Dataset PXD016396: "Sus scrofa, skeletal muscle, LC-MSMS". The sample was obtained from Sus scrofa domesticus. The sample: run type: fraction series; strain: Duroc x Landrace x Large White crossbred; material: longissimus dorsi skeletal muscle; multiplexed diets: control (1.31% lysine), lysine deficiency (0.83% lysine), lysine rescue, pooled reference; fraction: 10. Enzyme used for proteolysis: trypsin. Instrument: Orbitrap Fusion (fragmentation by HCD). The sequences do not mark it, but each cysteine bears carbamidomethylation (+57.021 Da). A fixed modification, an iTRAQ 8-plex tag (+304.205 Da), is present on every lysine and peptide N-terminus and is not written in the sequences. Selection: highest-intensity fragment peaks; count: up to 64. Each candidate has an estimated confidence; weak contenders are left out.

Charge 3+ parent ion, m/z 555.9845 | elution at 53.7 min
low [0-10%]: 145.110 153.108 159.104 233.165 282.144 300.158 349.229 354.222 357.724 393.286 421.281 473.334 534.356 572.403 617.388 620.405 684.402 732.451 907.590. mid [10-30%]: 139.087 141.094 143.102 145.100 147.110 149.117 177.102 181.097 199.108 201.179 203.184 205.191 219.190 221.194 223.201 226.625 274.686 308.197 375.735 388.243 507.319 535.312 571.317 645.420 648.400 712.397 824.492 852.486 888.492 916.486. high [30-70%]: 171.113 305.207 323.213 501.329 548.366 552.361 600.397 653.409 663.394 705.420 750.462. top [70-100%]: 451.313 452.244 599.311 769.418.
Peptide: M(ox)FLGFPTTK
Confidence in the match: 99%
Chemical formula: C64[13C]14H124N16[15N]2O19S
Calculated mass: 1664.9421 Da
Precursor mass error: -6.3 ppm
Share of listed intensity explained: 51%
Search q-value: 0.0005
Residues whose order the peaks leave open: none
Identified fragments: 452.244: b1+, 451.313: y1+, 769.418: b4+, 599.311: b2+, 552.361: y2+, 750.462: y4+, 653.409: y3+, 705.420: b4-CH4SO+, 171.113: internal-LG, 712.397: b3+, 571.317: a2+, 375.735: y4++, 199.108: internal-PT, 535.312: b2-CH4SO+, 916.486: b5+, 888.492: a5+, 648.400: b3-CH4SO+, 181.097: internal-PT-H2O, 852.486: b5-CH4SO+, 684.402: a3+, 732.451: y4-H2O+, 534.356: y2-H2O+